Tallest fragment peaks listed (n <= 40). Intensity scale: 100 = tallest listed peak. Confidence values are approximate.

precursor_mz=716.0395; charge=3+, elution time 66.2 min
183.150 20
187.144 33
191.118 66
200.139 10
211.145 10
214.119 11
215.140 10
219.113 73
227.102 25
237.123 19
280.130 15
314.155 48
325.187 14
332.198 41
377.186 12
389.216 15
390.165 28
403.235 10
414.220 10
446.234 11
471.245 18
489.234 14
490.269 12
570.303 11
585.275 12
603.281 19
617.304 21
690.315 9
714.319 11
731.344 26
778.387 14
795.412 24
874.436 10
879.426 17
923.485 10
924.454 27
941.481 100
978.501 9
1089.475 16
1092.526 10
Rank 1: AFLASPEYVNLPINGNGK[+114.0429]Q
Estimated confidence: 0.99
Alternatives: nothing close
Modified residues: a diglycine remnant of ubiquitin on K18
Chemical formula: C96H148N26O30
Theoretical neutral mass: 2145.0855 Da
Share of listed intensity explained: 70%
Backbone bonds with an ion: 12 of 18
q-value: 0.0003
From protein: Glutathione S-transferase P (GSTP1, P09211)
Residues the ladder does not order: A1-F2, P6-Y8, P12-I13, G15-N16, K18-Q19
What each peak is: 183.150 [LP-28 internal], 191.118 [a2], 211.145 [LP internal], 214.119 [VN internal], 219.113 [b2], 227.102 [PE internal], 325.187 [NLP internal], 332.198 [b3], 389.216 [y2], 390.165 [PEY internal], 403.235 [b4], 446.234 [y3], 471.245 [y8^2+], 489.234 [PEYV internal], 490.269 [b5], 603.281 [PEYVN internal], 617.304 [y5], 714.319 [y6-17], 731.344 [y6], 879.426 [b8], 924.454 [y8-17], 941.481 [y8], 978.501 [b9], 1092.526 [b10]

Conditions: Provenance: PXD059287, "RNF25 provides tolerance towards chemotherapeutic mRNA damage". The biological material was derived from Homo sapiens. The sample: strain: HAP1; material: cells; dose: 5 µM; time: 4 hours; extract: diGly (ubiquitin remnant) peptide enrichment. enzyme=trypsin. Spectra were acquired by HCD fragmentation; the instrument was Q Exactive Plus.